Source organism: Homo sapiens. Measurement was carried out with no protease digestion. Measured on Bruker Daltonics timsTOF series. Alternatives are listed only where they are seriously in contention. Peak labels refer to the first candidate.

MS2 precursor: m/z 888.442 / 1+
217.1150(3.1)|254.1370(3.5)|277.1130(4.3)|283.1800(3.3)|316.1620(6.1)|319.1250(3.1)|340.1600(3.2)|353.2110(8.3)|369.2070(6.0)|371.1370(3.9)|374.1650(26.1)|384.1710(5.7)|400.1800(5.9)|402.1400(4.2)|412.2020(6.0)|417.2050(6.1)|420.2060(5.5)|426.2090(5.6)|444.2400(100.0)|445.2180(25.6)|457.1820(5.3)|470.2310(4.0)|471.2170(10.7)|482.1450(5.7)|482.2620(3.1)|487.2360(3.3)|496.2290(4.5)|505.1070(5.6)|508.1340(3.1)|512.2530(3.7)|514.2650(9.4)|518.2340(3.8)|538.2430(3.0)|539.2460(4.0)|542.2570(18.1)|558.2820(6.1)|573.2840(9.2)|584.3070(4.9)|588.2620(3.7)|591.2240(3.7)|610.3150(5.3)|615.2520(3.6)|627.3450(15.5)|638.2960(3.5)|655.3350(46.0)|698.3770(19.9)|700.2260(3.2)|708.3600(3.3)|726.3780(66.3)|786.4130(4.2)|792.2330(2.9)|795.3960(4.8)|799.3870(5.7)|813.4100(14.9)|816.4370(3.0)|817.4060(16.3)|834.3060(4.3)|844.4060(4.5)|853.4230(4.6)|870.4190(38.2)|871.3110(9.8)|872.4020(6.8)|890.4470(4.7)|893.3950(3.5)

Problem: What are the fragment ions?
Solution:
444.2400 → y5+
573.2840 → y6+
817.4060 → y8+
316.1620 → b3+
542.2570 → b5+
655.3350 → b6+
726.3780 → b7+
813.4100 → b8+
799.3870 → y8-H2O+
708.3600 → b7-H2O+
795.3960 → b8-H2O+
514.2650 → a5+
627.3450 → a6+
698.3770 → a7+
870.4190 → precursor-H2O+
277.1130 → internal FE
369.2070 → internal PLAS
374.1650 → internal PFE
471.2170 → internal PFEP
584.3070 → internal PFEPL

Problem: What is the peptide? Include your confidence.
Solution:
- APFEPLASG - 0.99

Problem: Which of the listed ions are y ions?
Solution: y5, y6 and y8.

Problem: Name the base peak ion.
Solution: Identity of m/z 444.2400: y5+ - the last 5 residues (PLASG), charge 1+.

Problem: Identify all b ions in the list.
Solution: b3, b5, b6, b7 and b8.

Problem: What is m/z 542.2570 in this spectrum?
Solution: m/z 542.2570, ion b5+, the first 5 residues (APFEP), charge 1+.